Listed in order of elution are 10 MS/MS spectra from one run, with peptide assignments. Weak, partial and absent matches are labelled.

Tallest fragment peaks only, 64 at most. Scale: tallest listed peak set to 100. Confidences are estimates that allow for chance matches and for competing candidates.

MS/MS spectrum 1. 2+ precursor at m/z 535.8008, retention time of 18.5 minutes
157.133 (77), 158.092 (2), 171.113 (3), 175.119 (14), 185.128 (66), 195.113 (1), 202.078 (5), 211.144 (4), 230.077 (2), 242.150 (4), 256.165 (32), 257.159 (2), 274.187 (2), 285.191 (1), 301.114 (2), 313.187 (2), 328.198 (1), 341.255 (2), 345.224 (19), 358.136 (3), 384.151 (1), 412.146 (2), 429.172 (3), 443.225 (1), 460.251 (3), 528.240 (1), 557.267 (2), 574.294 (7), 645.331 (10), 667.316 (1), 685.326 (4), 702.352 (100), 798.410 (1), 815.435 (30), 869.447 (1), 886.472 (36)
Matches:
1. ALAIGANDAVR 0.99
Explained intensity: 95% | Stretches of unproven order: A1-L2
Peak assignments:
m/z 175.119: y1 +R
m/z 274.187: y2 +V
m/z 345.224: y3 +A
m/z 460.251: y4 +D
m/z 574.294: y5 +N
m/z 645.331: y6 +A
m/z 702.352: y7 +G
m/z 815.435: y8 +I
m/z 886.472: y9 +A
m/z 185.128: b2 +AL
m/z 256.165: b3 +A
m/z 158.092: y1-NH3
m/z 257.159: y2-NH3
m/z 328.198: y3-NH3
m/z 443.225: y4-NH3
m/z 557.267: y5-NH3
m/z 685.326: y7-NH3
m/z 798.410: y8-NH3
m/z 869.447: y9-NH3
m/z 157.133: a2
m/z 171.113: int. IG
m/z 230.077: int. ND
m/z 242.150: int. AIG
m/z 301.114: int. AND
m/z 313.187: int. AIGA
m/z 358.136: int. GAND

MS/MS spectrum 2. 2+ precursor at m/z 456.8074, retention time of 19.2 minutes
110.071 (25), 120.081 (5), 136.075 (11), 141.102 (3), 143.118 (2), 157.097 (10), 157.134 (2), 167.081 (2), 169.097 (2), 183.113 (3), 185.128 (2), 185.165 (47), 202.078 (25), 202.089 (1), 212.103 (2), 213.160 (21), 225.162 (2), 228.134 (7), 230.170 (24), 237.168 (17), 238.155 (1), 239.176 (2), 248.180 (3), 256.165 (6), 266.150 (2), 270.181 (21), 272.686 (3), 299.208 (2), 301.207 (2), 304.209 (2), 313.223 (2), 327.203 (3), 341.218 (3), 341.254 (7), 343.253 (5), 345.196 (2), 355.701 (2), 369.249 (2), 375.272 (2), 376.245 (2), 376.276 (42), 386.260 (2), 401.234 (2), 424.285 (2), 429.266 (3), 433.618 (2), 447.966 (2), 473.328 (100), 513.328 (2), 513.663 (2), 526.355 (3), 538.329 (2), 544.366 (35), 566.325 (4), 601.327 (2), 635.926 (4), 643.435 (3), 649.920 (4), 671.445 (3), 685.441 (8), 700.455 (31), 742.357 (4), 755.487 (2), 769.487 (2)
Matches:
1. LVGVAPK(tmt) 0.95
Explained intensity: 66% | Stretches of unproven order: L1-V2
Peak assignments:
m/z 376.276: y1 +K(tmt)
m/z 473.328: y2 +P
m/z 544.366: y3 +A
m/z 643.435: y4 +V
m/z 700.455: y5 +G
m/z 213.160: b2 +LV
m/z 270.181: b3 +G
m/z 369.249: b4 +V
m/z 526.355: y3-H2O
m/z 185.165: a2
m/z 341.254: a4
m/z 141.102: int. AP-CO
m/z 157.097: int. VG
m/z 169.097: int. AP
m/z 228.134: int. GVA
m/z 256.165: int. VGV
m/z 327.203: int. VGVA
m/z 230.170: cleaved tag

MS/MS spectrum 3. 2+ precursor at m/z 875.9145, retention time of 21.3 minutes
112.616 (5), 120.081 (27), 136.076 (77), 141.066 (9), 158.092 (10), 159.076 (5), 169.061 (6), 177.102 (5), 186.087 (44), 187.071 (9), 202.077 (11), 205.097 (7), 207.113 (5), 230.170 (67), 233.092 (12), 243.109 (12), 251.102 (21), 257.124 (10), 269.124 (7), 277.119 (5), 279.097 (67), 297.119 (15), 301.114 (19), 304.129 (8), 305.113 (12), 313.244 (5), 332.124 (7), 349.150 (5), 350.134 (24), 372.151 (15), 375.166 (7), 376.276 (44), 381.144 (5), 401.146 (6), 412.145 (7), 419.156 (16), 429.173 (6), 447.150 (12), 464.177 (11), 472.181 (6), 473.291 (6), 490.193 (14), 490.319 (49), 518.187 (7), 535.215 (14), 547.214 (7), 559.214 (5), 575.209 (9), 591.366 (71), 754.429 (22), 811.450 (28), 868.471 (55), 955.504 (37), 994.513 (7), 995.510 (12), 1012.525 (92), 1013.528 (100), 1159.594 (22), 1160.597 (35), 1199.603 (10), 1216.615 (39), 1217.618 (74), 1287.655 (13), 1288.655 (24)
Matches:
1. YDANAGFGSGGYTNK(tmt) 0.99
Explained intensity: 76% | Stretches of unproven order: Y1-D2
Peak assignments:
m/z 376.276: y1 +K(tmt)
m/z 490.319: y2 +N
m/z 591.366: y3 +T
m/z 754.429: y4 +Y
m/z 811.450: y5 +G
m/z 868.471: y6 +G
m/z 955.504: y7 +S
m/z 1012.525: y8 +G
m/z 1159.594: y9 +F
m/z 1216.615: y10 +G
m/z 1287.655: y11 +A
m/z 279.097: b2 +YD
m/z 350.134: b3 +A
m/z 464.177: b4 +N
m/z 535.215: b5 +A
m/z 473.291: y2-NH3
m/z 994.513: y8-H2O
m/z 332.124: b3-H2O
m/z 447.150: b4-NH3
m/z 518.187: b5-NH3
m/z 575.209: b6-NH3
m/z 251.102: a2
m/z 158.092: int. AN-CO
m/z 159.076: int. DA-CO
m/z 177.102: int. GF-CO
m/z 186.087: int. AN
m/z 187.071: int. DA
m/z 205.097: int. GF
m/z 243.109: int. NAG
m/z 257.124: int. ANA
m/z 301.114: int. DAN
m/z 349.150: int. GFGS
m/z 372.151: int. DANA
m/z 120.081: imm(F)
m/z 136.076: imm(Y)
m/z 230.170: cleaved tag
m/z 1013.528: y8 M+1

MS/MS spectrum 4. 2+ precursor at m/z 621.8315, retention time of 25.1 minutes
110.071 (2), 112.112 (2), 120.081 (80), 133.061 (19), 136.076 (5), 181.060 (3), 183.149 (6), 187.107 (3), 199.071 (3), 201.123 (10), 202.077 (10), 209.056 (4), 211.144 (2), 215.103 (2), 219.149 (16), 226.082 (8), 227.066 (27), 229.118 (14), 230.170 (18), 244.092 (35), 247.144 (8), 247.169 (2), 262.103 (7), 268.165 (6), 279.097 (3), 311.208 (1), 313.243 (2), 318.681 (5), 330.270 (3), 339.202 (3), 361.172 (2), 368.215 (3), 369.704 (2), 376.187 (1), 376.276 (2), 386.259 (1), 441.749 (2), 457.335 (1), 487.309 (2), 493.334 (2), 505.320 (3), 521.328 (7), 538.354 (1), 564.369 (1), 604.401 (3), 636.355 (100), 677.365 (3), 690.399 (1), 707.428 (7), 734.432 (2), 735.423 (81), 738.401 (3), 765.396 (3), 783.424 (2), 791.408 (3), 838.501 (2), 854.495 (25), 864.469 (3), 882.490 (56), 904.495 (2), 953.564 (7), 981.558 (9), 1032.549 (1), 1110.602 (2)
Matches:
1. K(tmt)YDVFVEN 0.80
2. other 0.20
Peak assignments:
m/z 133.061: y1 +N
m/z 262.103: y2 +E
m/z 361.172: y3 +V
m/z 521.328: b2 +K(tmt)Y
m/z 636.355: b3 +D
m/z 735.423: b4 +V
m/z 368.215: b4(2+)
m/z 882.490: b5 +F
m/z 441.749: b5(2+)
m/z 981.558: b6 +V
m/z 1110.602: b7 +E
m/z 244.092: y2-H2O
m/z 330.270: a1
m/z 493.334: a2
m/z 707.428: a4
m/z 854.495: a5
m/z 953.564: a6
m/z 187.107: int. DV-CO
m/z 201.123: int. VE-CO
m/z 215.103: int. DV
m/z 219.149: int. VF-CO
m/z 229.118: int. VE
m/z 247.144: int. VF
m/z 279.097: int. YD
m/z 376.187: int. FVE
m/z 120.081: imm(F)
m/z 136.076: imm(Y)
m/z 230.170: cleaved tag

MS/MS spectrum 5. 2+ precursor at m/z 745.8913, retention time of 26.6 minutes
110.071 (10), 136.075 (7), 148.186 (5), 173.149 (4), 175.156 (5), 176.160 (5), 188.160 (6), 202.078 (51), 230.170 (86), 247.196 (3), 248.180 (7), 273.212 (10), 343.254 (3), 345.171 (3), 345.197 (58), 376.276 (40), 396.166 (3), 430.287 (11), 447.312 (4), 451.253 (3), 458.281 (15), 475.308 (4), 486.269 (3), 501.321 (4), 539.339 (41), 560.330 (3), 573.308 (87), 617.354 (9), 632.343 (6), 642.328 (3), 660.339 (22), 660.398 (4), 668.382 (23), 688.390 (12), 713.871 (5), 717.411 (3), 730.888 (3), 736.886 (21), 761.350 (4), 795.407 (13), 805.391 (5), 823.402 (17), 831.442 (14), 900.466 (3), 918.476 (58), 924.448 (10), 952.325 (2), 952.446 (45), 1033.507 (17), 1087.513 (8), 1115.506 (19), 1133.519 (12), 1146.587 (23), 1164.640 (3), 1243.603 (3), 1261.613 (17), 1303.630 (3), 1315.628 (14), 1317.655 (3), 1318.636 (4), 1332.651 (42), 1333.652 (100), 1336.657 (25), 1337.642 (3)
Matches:
1. (tmt)-DLN(deam)SYEYK(tmt) 0.99
Explained intensity: 62% | Protein: Prevent-host-death protein (EU348_00995, A0A411DHI6) | Stretches of unproven order: none
Peak assignments:
m/z 376.276: y1 +K(tmt)
m/z 539.339: y2 +Y
m/z 668.382: y3 +E
m/z 831.442: y4 +Y
m/z 918.476: y5 +S
m/z 1033.507: y6 +N(deam)
m/z 1146.587: y7 +L
m/z 345.197: b1 +(tmt)-D
m/z 458.281: b2 +L
m/z 573.308: b3 +N(deam)
m/z 660.339: b4 +S
m/z 823.402: b5 +Y
m/z 952.446: b6 +E
m/z 1115.506: b7 +Y
m/z 900.466: y5-H2O
m/z 642.328: b4-H2O
m/z 805.391: b5-H2O
m/z 430.287: a2
m/z 632.343: a4
m/z 795.407: a5
m/z 924.448: a6
m/z 1087.513: a7
m/z 736.886: precursor-H2O(2+)
m/z 136.075: imm(Y)
m/z 230.170: cleaved tag

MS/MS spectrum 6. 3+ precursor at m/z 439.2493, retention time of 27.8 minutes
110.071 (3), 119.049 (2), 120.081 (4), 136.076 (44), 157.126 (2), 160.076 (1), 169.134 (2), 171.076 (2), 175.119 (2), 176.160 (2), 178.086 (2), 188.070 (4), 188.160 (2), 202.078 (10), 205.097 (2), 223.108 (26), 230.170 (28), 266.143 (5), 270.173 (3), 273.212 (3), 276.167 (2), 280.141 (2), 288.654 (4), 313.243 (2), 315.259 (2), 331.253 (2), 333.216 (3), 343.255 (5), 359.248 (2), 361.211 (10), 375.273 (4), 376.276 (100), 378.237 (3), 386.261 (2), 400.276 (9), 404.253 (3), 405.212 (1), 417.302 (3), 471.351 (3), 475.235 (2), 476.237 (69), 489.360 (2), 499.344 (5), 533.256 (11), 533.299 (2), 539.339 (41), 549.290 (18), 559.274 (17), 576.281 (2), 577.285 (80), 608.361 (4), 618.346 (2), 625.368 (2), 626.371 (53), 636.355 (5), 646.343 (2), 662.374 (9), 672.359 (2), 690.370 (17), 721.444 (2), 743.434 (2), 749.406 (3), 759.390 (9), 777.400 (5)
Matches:
1. (tmt)-MN(deam)TLSYK(tmt) 0.99
Explained intensity: 77% | Stretches of unproven order: none
Peak assignments:
m/z 376.276: y1 +K(tmt)
m/z 539.339: y2 +Y
m/z 270.173: y2(2+)
m/z 626.371: y3 +S
m/z 361.211: b1 +(tmt)-M
m/z 476.237: b2 +N(deam)
m/z 577.285: b3 +T
m/z 690.370: b4 +L
m/z 777.400: b5 +S
m/z 359.248: y1-NH3
m/z 608.361: y3-H2O
m/z 721.444: y4-H2O
m/z 559.274: b3-H2O
m/z 672.359: b4-H2O
m/z 759.390: b5-H2O
m/z 333.216: a1
m/z 549.290: a3
m/z 662.374: a4
m/z 749.406: a5
m/z 136.076: imm(Y)
m/z 230.170: cleaved tag

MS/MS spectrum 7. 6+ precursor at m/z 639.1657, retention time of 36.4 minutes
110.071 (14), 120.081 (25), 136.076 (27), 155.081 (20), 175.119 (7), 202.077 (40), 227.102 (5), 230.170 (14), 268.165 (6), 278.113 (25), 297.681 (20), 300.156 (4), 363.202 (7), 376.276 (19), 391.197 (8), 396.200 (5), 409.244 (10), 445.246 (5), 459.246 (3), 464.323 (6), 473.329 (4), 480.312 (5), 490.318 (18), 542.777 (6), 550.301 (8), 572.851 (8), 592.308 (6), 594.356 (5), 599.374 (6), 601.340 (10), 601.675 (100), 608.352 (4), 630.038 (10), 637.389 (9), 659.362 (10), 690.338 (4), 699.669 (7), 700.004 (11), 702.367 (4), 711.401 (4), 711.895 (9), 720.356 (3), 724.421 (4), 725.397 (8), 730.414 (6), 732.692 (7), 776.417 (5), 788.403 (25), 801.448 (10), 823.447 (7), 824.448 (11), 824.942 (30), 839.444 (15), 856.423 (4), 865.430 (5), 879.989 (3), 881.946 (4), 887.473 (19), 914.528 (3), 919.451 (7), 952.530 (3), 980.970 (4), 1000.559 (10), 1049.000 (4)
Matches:
1. (tmt)-IHNMPDFVYFNHSQHVIAGEQAIIN(deam)SFNK(tmt) 0.90
Explained intensity: 33% | Stretches of unproven order: I1-H2, P5-F7, Y9-H15, I17-I23
Peak assignments:
m/z 376.276: y1 +K(tmt)
m/z 490.318: y2 +N
m/z 637.389: y3 +F
m/z 724.421: y4 +S
m/z 839.444: y5 +N(deam)
m/z 952.530: y6 +I
m/z 480.312: b2 +(tmt)-IH
m/z 594.356: b3 +N
m/z 297.681: b3(2+)
m/z 725.397: b4 +M
m/z 363.202: b4(2+)
m/z 542.777: b7(2+) +PDF
m/z 592.308: b8(2+) +V
m/z 1049.000: b15(2+)
m/z 699.669: b15(3+)
m/z 732.692: b16(3+) +V
m/z 110.071: imm(H)
m/z 120.081: imm(F)
m/z 136.076: imm(Y)
m/z 230.170: cleaved tag
m/z 700.004: b15(3+) M+1

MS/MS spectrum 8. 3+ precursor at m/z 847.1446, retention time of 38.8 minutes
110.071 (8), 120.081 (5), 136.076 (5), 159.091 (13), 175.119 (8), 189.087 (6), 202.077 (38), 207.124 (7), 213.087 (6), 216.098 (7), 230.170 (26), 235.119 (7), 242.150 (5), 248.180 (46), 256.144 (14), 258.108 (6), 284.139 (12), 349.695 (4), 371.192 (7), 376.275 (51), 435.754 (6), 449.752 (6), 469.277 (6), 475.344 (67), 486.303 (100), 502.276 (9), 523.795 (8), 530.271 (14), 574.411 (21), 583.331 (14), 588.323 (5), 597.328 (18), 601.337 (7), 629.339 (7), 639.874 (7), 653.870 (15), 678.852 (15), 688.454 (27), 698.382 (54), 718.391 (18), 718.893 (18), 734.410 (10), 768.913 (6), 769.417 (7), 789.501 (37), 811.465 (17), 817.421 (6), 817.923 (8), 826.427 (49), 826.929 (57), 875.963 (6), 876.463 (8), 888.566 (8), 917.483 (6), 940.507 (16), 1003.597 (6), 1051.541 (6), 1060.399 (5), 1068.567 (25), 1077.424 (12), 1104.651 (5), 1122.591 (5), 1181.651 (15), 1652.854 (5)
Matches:
1. (tmt)-Q(-nh3)IAPHVTSFIETDVTNVVK(tmt) 0.65
2. other 0.35
Peak assignments:
m/z 376.275: y1 +K(tmt)
m/z 475.344: y2 +V
m/z 574.411: y3 +V
m/z 688.454: y4 +N
m/z 789.501: y5 +T
m/z 888.566: y6 +V
m/z 1003.597: y7 +D
m/z 1104.651: y8 +T
m/z 523.795: b8(2+)
m/z 597.328: b9(2+) +F
m/z 653.870: b10(2+) +I
m/z 718.391: b11(2+) +E
m/z 768.913: b12(2+) +T
m/z 826.427: b13(2+) +D
m/z 875.963: b14(2+) +V
m/z 588.323: b9-H2O(2+)
m/z 817.421: b13-H2O(2+)
m/z 817.923: b13-NH3(2+)
m/z 917.483: b15-H2O(2+)
m/z 110.071: imm(H)
m/z 120.081: imm(F)
m/z 230.170: cleaved tag
m/z 718.893: b11(2+) M+1
m/z 769.417: b12(2+) M+1
m/z 826.929: b13(2+) M+1
m/z 876.463: b14(2+) M+1

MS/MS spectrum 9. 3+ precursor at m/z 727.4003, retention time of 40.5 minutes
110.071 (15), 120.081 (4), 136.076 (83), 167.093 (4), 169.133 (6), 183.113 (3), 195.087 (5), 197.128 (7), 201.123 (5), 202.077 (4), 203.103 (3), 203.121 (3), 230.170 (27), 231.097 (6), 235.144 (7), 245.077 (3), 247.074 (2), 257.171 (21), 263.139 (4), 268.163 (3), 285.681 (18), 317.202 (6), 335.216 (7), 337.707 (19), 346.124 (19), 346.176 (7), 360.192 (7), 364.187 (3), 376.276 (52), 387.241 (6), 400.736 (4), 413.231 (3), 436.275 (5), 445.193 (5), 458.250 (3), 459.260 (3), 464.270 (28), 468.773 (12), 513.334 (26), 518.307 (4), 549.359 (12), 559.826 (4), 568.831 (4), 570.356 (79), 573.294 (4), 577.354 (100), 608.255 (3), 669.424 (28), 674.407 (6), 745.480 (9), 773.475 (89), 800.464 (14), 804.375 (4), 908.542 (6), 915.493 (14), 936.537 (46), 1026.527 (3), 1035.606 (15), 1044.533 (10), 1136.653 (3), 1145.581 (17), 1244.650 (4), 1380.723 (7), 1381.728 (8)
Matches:
1. (tmt)-SFIPVYVTEN(deam)MVGHK(tmt) 0.99
Explained intensity: 93% | Protein: Small ribosomal subunit protein uS19 (rpsS, A0A0N0IVC5) | Stretches of unproven order: none
Peak assignments:
m/z 376.276: y1 +K(tmt)
m/z 513.334: y2 +H
m/z 257.171: y2(2+)
m/z 570.356: y3 +G
m/z 285.681: y3(2+)
m/z 669.424: y4 +V
m/z 335.216: y4(2+)
m/z 800.464: y5 +M
m/z 400.736: y5(2+)
m/z 915.493: y6 +N(deam)
m/z 458.250: y6(2+)
m/z 1044.533: y7 +E
m/z 1145.581: y8 +T
m/z 573.294: y8(2+)
m/z 1244.650: y9 +V
m/z 317.202: b1 +(tmt)-S
m/z 464.270: b2 +F
m/z 577.354: b3 +I
m/z 674.407: b4 +P
m/z 773.475: b5 +V
m/z 936.537: b6 +Y
m/z 1035.606: b7 +V
m/z 1136.653: b8 +T
m/z 1380.723: b10 +EN(deam)
m/z 1026.527: y7-H2O
m/z 436.275: a2
m/z 549.359: a3
m/z 745.480: a5
m/z 908.542: a6
m/z 167.093: int. GH-CO
m/z 169.133: int. PV-CO
m/z 183.113: int. VT-H2O
m/z 195.087: int. GH
m/z 197.128: int. PV
m/z 201.123: int. VT
m/z 203.103: int. TE-CO
m/z 231.097: int. TE
m/z 235.144: int. VY-CO
m/z 245.077: int. EN(deam)
m/z 247.074: int. N(deam)M
m/z 263.139: int. VY
m/z 346.124: int. TEN(deam)
m/z 346.176: int. YVT-H2O
m/z 360.192: int. PVY
m/z 364.187: int. YVT
m/z 445.193: int. VTEN(deam)
m/z 459.260: int. PVYV
m/z 110.071: imm(H)
m/z 120.081: imm(F)
m/z 136.076: imm(Y)
m/z 230.170: cleaved tag
m/z 1381.728: b10 M+1

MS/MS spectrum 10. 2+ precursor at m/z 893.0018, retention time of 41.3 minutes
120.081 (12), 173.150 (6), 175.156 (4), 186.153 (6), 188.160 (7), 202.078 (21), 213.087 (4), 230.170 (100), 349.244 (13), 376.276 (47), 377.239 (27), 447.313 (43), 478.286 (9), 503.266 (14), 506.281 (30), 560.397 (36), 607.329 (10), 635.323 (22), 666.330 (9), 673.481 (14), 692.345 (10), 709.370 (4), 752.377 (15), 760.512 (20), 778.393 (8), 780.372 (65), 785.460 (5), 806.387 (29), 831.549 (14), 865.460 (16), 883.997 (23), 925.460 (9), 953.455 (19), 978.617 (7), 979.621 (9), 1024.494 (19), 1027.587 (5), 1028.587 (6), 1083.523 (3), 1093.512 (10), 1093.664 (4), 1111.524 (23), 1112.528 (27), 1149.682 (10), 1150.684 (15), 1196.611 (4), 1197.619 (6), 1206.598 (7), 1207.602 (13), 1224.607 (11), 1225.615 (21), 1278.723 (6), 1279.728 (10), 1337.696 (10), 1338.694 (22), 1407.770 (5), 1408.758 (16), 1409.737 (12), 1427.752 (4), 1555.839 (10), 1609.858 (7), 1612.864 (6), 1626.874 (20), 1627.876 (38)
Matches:
1. (tmt)-FEEGNFASILAK(tmt) selected as M+1 0.99
Explained intensity: 71% | Stretches of unproven order: none
Peak assignments:
m/z 376.276: y1 +K(tmt)
m/z 447.313: y2 +A
m/z 560.397: y3 +L
m/z 673.481: y4 +I
m/z 760.512: y5 +S
m/z 831.549: y6 +A
m/z 978.617: y7 +F
m/z 1149.682: y9 +GN
m/z 1278.723: y10 +E
m/z 1407.770: y11 +E
m/z 377.239: b1 +(tmt)-F
m/z 506.281: b2 +E
m/z 635.323: b3 +E
m/z 692.345: b4 +G
m/z 806.387: b5 +N
m/z 953.455: b6 +F
m/z 1024.494: b7 +A
m/z 1111.524: b8 +S
m/z 1224.607: b9 +I
m/z 1337.696: b10 +L
m/z 1093.512: b8-H2O
m/z 1206.598: b9-H2O
m/z 349.244: a1
m/z 478.286: a2
m/z 607.329: a3
m/z 778.393: a5
m/z 925.460: a6
m/z 1083.523: a8
m/z 1196.611: a9
m/z 883.997: precursor-NH3(2+)
m/z 120.081: imm(F)
m/z 230.170: cleaved tag
m/z 979.621: y7 M+1
m/z 1112.528: b8 M+1
m/z 1150.684: y9 M+1
m/z 1197.619: a9 M+1
m/z 1207.602: b9-H2O M+1
m/z 1225.615: b9 M+1
m/z 1279.728: y10 M+1
m/z 1338.694: b10 M+1

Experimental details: Sample from Chryseobacterium sp. P567. The sample: strain: WX1; material: cells; time: 24 h; medium: doxycycline degradation medium. Enzyme: trypsin. Measured on Orbitrap Exploris 480 (HCD).